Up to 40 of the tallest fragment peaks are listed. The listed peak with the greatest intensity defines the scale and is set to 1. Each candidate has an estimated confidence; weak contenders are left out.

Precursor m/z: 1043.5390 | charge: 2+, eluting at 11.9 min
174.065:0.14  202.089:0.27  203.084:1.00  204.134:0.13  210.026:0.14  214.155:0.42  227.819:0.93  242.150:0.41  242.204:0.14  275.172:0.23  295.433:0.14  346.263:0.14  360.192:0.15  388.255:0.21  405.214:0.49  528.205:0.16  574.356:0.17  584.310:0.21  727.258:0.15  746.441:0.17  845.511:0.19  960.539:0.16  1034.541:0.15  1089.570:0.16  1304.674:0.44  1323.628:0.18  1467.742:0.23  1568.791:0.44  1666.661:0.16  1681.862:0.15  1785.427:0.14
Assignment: QLYLTYTNEDVATSVIAGK (prob. 99%)
Monoisotopic mass: 2085.0630 Da
Error: +0.2 ppm
Matched intensity: 51%
Bonds covered: 13 of 18
From protein: Major outer membrane protein (porA, P80672)
Location: 111-129
Species: Campylobacter jejuni
Measured neutral mass: 2085.063 Da
Residues whose order the peaks leave open: Q1-L2, T7-N8, A12-T13, S14-V15, G18-K19
Identified fragments:
174.065:0.14(n/a)  202.089:0.27(n/a)  203.084:1.00(n/a)  204.134:0.13(y2)  210.026:0.14(n/a)  214.155:0.42(a2)  227.819:0.93(n/a)  242.150:0.41(b2)  242.204:0.14(n/a)  275.172:0.23(y3)  295.433:0.14(n/a)  346.263:0.14(n/a)  360.192:0.15(n/a)  388.255:0.21(y4)  405.214:0.49(b3)  528.205:0.16(n/a)  574.356:0.17(y6)  584.310:0.21(n/a)  727.258:0.15(n/a)  746.441:0.17(y8)  845.511:0.19(y9)  960.539:0.16(y10)  1034.541:0.15(parent-H2O(2+))  1089.570:0.16(y11)  1304.674:0.44(y13)  1323.628:0.18(n/a)  1467.742:0.23(y14)  1568.791:0.44(y15)  1666.661:0.16(n/a)  1681.862:0.15(y16)  1785.427:0.14(n/a)

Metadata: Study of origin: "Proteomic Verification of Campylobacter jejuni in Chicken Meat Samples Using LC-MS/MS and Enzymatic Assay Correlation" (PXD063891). In terms of species, the sample is from Campylobacter jejuni. Experimental condition: material: bacterial colonies isolated from retail chicken meat; medium: selective agar, microaerobic, 37 °C; extract: whole-cell lysate, in-gel trypsin digest. Proteins were subjected to digestion with trypsin. The spectra were recorded on Orbitrap Exploris 240.